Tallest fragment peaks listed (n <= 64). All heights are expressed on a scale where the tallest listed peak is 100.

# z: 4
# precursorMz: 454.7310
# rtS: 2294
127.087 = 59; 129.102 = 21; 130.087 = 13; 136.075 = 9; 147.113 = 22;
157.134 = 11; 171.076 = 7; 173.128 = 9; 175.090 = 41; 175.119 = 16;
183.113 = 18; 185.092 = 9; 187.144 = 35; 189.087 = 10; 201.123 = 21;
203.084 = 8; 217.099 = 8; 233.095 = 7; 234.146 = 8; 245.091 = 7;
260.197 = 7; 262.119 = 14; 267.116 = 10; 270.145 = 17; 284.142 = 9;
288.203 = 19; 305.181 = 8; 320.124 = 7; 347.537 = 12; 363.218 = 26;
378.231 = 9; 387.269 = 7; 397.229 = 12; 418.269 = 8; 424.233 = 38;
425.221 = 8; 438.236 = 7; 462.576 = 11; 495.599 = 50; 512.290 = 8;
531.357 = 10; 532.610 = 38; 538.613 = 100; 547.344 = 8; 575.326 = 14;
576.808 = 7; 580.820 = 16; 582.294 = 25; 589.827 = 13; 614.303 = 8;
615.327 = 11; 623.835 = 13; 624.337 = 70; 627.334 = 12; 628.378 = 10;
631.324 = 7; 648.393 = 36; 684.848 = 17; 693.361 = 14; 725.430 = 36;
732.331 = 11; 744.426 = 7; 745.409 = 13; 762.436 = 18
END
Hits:
- AMEVDTEERPRDLVR (secure, 99%)
Monoisotopic mass: 1814.8945 Da
Explained intensity: 33%
Cleavages seen: 9 of 14
Source protein: Nucleolar protein 16 (Nop16, Q9CPT5)
Protein positions: 75-89
Protein's organism: Mus musculus
Stretches of unproven order: T6-E7, E8-R9, P10-D12, L13-V14
Ions assigned: 175.119 is y1, 387.269 is y3, 378.231 is y6²⁺, 347.537 is y8³⁺, 424.233 is y10³⁺, 693.361 is y11²⁺, 462.576 is y11³⁺, 495.599 is y12³⁺, 538.613 is y13³⁺, 582.294 is y14³⁺, 203.084 is b2, 512.290 is y8-NH3²⁺, 576.808 is y9-NH3²⁺, 627.334 is y10-NH3²⁺, 684.848 is y11-NH3²⁺, 175.090 is a2

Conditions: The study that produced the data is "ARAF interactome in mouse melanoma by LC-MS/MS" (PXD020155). Source organism: Mus musculus. Conditions of this sample: strain: NRAS-mutated mouse melanoma cells; material: cultured melanoma cells; medium: HAM F-12 with 10% fetal bovine serum; extract: anti-ARAF immunoprecipitation, on-bead tryptic digest. Digestion was done with trypsin. The spectra come from Q Exactive HF-X, and fragmentation was by HCD.